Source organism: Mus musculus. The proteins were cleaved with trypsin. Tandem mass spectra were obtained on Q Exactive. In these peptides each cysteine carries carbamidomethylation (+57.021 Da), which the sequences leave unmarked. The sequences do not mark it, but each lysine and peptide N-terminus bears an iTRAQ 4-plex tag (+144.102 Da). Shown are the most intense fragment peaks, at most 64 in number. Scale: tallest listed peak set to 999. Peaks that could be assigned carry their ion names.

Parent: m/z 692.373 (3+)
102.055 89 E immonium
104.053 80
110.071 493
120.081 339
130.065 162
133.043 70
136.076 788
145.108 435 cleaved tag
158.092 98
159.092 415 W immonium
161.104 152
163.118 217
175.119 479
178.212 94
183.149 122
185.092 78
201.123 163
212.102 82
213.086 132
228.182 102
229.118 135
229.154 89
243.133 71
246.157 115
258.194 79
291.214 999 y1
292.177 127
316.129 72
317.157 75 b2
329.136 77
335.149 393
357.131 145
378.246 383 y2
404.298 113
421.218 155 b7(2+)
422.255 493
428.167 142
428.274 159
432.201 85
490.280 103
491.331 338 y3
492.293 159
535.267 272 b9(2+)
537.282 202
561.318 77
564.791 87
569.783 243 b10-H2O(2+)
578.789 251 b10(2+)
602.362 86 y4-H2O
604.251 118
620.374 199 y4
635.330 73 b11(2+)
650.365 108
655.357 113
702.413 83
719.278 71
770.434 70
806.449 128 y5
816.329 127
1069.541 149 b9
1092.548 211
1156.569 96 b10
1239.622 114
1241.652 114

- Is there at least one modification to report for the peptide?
  No modification to report.

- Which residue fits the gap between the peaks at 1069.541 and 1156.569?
  Gap 87.028: serine (S), residue mass 87.032.

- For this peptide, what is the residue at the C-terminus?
  K = lysine.

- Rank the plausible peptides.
  1. GDARPAEIDSLWEISK (prob. 0.99)

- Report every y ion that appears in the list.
  y1, y2, y3, y4 and y5.

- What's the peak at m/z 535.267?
  That peak, m/z 535.267, is b9(2+): the first 9 residues (GDARPAEID), charge 2+.